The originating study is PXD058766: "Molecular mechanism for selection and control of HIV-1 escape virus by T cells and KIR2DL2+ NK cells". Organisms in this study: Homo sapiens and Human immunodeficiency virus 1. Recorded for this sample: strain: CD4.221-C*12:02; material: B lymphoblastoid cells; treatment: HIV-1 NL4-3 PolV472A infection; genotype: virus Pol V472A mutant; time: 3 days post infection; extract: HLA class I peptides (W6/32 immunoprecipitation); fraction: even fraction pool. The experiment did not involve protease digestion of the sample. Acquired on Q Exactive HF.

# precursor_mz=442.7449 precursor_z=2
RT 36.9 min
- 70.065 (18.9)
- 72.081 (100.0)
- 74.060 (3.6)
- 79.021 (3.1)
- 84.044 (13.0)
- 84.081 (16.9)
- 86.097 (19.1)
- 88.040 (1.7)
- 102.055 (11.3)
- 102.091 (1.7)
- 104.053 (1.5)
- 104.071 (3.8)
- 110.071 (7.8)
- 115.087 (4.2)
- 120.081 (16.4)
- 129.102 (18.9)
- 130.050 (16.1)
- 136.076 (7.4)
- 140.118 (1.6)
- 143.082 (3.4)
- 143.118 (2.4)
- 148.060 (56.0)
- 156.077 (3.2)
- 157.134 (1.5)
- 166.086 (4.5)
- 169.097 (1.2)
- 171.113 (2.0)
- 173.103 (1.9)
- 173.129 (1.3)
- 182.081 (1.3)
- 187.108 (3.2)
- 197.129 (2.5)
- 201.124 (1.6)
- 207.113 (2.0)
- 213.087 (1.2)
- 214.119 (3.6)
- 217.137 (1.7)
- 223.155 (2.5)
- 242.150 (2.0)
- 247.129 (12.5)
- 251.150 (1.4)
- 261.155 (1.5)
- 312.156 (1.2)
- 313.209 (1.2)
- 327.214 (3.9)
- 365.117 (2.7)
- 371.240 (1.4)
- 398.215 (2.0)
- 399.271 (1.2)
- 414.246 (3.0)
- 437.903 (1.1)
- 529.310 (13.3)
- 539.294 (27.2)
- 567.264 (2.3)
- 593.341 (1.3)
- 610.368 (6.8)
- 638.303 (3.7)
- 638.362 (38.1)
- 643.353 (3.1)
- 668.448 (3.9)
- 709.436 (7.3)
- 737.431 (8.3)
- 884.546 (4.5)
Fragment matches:
148.060  y1 +E
247.129  y2 +V
171.113  b2 +VA
327.214  b3 +R
539.294  b5 +PD
638.362  b6 +V
737.431  b7 +V
130.050  y1-H2O
143.118  a2
610.368  a6
709.436  a7
213.087  PD internal
312.156  PDV internal
70.065  imm(P)
72.081  imm(V)
84.044  imm(E-H2O)
88.040  imm(D)
102.055  imm(E)
Assignment: VARPDVVE
How sure: secure
Modified residues: none | Calculated mass: 883.4763 Da | Precursor error: -1.2 ppm | Protein's organism: Homo sapiens